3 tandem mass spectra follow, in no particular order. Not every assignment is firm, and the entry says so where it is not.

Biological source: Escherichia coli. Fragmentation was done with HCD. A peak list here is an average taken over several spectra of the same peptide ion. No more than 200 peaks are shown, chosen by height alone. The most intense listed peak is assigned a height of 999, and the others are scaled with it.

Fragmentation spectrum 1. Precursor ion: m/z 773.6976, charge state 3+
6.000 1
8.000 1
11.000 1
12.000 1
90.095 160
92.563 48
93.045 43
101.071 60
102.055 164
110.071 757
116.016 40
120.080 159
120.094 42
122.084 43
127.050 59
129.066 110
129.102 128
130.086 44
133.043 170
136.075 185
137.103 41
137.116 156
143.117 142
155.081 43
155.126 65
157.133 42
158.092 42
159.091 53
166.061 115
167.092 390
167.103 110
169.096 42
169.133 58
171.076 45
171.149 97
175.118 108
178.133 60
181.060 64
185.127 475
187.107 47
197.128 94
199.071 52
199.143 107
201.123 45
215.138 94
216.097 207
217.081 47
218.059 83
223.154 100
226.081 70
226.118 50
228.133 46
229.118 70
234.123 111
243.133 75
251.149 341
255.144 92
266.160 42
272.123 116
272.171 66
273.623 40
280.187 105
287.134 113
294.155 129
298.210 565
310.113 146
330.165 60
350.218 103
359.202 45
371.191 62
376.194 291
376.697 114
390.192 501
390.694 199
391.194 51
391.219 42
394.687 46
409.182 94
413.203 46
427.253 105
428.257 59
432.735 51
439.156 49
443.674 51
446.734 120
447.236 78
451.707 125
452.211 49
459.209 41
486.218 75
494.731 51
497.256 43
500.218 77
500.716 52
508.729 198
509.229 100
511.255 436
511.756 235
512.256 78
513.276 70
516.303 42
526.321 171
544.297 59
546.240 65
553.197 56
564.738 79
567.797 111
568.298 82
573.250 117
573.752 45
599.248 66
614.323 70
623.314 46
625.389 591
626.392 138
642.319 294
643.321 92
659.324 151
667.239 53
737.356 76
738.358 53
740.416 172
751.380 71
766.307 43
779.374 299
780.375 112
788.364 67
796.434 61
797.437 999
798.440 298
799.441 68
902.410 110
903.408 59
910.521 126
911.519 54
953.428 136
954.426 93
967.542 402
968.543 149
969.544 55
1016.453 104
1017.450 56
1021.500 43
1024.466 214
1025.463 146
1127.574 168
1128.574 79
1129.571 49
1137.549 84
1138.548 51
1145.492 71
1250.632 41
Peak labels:
251.149 b2+
350.218 b3+
544.297 b4+
659.324 b5+
330.165 b5++
788.364 b6+
394.687 b6++
902.410 b7+
451.707 b7++
1016.453 b8+
508.729 b8++
1145.492 b9+
573.250 b9++
500.218 b8-NH3++
564.738 b9-NH3++
223.154 a2+
516.303 a4+
102.055 Imm-E
110.071 Imm-H
133.043 Imm-C(cam)
452.211 b7++ 13C
500.716 b8-NH3++ 13C
509.229 b8++ 13C
573.752 b9++ 13C
903.408 b7+ 13C
1017.450 b8+ 13C
Call: LHVH(cam)DENNEC(cam)GIGDVVEIR(cam) 0.85; or other 0.15
Monoisotopic mass: 2318.0710 Da
Protein: Small ribosomal subunit protein uS17 (rpsQ, P0AG63)
Order taken from the database: L1-H2, C10-R19

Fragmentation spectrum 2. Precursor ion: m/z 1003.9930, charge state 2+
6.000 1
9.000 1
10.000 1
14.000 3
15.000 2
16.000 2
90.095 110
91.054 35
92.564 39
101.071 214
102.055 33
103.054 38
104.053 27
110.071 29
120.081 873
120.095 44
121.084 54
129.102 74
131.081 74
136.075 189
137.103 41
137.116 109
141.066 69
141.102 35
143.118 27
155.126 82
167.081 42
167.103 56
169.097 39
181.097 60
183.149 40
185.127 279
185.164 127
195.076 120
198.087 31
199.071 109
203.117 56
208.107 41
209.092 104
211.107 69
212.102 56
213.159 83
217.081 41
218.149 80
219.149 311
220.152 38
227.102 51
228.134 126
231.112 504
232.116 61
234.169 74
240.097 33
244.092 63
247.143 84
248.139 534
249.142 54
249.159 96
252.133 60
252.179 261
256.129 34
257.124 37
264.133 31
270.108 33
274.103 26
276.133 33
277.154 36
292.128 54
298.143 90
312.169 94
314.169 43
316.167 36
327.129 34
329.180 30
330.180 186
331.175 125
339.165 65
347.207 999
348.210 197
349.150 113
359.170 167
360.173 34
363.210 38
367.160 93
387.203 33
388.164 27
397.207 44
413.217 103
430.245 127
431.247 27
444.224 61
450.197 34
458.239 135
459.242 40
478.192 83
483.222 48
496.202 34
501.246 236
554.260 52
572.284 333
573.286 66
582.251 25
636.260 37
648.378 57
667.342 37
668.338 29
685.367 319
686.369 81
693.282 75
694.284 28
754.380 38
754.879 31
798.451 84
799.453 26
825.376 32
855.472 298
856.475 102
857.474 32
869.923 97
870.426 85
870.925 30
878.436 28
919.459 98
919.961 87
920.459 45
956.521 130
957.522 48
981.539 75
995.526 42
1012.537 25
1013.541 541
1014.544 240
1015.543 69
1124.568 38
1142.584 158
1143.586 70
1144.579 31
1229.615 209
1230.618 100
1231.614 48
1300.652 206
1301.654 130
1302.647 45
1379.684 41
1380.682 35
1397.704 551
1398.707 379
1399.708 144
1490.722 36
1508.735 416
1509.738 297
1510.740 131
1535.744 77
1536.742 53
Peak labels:
667.342 y13++
247.143 b2+
1229.615 y12-NH3+
219.149 a2+
101.071 Imm-Q
102.055 Imm-E
104.053 Imm-M
120.081 Imm-F
121.084 Imm-F 13C
220.152 a2+ 13C
1230.618 y12-NH3+ 13C
1231.614 y12-NH3+ 13C2
Call: VFMQPASEGTGIIAGGAM(cam)R(cam) 0.45; or QATDRLNNQWYINQSR 0.15; or VFM(cam)QPASEGTGIIAGGAMR(cam) 0.10; or VFMQPASE(cam)GTGIIAGGAMR(cam) 0.05; or other 0.25

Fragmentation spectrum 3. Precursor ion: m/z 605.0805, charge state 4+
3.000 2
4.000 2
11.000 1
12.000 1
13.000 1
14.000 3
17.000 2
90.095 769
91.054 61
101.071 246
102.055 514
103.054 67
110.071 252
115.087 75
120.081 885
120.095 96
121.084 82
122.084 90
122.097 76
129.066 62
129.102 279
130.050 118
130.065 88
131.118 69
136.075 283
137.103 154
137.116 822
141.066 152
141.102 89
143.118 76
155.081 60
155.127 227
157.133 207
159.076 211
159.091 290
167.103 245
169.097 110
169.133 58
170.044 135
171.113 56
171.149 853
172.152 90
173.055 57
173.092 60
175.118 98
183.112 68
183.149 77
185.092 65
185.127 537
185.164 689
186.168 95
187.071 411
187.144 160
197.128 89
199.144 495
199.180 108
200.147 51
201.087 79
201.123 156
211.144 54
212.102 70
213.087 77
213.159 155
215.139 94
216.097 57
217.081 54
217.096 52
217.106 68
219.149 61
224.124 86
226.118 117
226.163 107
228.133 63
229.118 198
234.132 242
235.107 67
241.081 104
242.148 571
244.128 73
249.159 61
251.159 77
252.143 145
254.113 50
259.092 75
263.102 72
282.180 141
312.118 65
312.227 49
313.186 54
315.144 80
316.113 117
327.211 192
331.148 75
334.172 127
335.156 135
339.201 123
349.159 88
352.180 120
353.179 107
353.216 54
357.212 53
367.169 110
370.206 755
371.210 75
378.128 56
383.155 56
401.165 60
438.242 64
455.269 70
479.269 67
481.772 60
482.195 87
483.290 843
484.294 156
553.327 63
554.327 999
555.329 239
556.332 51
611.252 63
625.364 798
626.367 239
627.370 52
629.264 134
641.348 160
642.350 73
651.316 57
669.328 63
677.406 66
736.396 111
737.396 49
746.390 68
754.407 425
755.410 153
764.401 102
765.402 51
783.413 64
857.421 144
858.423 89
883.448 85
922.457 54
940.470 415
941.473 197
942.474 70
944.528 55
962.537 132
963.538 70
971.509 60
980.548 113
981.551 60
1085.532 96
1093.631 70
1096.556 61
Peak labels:
185.127 y1+
242.148 y2+
370.206 y3+
483.290 y4+
554.327 y5+
625.364 y6+
313.186 y6++
754.407 y7+
883.448 y8+
940.470 y9+
1096.556 y11+
199.144 b2+
312.227 b3+
677.406 b6+
980.548 b9+
1093.631 b10+
736.396 y7-H2O+
922.457 y9-H2O+
962.537 b9-H2O+
481.772 b9-H2O++
171.149 a2+
316.113 internal GEE
401.165 internal EEAA
479.269 internal INK(+8)D
101.071 Imm-Q
102.055 Imm-E
172.152 a2+ 13C
200.147 b2+ 13C
371.210 y3+ 13C
484.294 y4+ 13C
555.329 y5+ 13C
556.332 y5+ 13C2
626.367 y6+ 13C
627.370 y6+ 13C2
737.396 y7-H2O+ 13C
755.410 y7+ 13C
941.473 y9+ 13C
942.474 y9+ 13C2
963.538 b9-H2O+ 13C
981.551 b9+ 13C
Call: VVINK(+8)DTTTIIDGVGEEAAIQGR(+10) 0.99
Monoisotopic mass: 2416.2928 Da
Protein: Chaperonin GroEL (groEL, P0A6F5)
Order taken from the database: N4-D6, I11-D12, G13-V14